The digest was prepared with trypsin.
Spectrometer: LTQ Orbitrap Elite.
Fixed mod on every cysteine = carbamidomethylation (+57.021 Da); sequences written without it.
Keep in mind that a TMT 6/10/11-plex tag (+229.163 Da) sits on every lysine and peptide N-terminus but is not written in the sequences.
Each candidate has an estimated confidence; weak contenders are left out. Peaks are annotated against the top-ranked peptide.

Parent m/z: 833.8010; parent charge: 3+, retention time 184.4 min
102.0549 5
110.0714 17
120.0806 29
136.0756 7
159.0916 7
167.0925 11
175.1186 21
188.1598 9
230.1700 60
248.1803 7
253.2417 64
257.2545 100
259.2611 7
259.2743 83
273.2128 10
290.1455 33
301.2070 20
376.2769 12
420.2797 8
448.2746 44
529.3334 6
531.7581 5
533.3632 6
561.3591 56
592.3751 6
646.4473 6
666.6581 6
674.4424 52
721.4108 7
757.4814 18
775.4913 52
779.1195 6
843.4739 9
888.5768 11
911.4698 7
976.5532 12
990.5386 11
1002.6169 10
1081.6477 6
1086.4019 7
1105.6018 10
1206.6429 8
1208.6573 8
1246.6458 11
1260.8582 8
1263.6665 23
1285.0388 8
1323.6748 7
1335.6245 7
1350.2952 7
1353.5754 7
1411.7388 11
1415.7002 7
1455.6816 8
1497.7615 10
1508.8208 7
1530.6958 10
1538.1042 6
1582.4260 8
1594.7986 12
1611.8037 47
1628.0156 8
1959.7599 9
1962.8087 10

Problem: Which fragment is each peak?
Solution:
175.1186,y1
290.1455,y2
976.5532,y6
1105.6018,y7
1206.6429,y8
1263.6665,y9
1497.7615,y11
1611.8037,y12
301.2070,b1
448.2746,b2
561.3591,b3
674.4424,b4
775.4913,b5
888.5768,b6
1002.6169,b7
1246.6458,y9-NH3
1594.7986,y12-NH3
757.4814,b5-H2O
273.2128,a1
420.2797,a2
533.3632,a3
646.4473,a4
102.0549,imm E
120.0806,imm F
230.1700,tag ion

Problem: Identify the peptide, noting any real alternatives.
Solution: AFIITINSFGTELTKDDR, 0.99

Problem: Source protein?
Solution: V-type proton ATPase subunit (MGAL_10B042945, A0A8B6G7D2), residues 220 to 237.